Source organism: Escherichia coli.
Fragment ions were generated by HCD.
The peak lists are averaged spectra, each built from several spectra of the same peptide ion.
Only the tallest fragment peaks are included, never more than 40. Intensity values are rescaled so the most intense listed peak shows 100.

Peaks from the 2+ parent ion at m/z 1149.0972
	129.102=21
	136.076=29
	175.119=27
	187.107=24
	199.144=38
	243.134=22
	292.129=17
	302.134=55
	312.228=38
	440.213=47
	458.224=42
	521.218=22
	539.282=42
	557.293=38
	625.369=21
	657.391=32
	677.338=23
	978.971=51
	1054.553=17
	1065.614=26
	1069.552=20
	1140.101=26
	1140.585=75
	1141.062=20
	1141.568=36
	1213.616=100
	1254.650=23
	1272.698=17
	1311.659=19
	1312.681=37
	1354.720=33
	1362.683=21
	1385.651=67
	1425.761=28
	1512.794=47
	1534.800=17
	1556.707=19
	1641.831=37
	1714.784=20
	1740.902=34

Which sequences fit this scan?
SVDVGVVESATLADDLTHVEIK, almost certain

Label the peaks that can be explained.
129.102: y1-H2O; 187.107: b2; 199.144: VV internal; 243.134: EI internal; 302.134: b3; 440.213: b5-H2O; 458.224: b5; 539.282: b6-H2O; 557.293: b6; 625.369: y5; 1069.552: y9; 1140.101: precursor-H2O++; 1140.585: y10; 1354.720: y12; 1425.761: y13; 1512.794: y14; 1641.831: y15; 1740.902: y16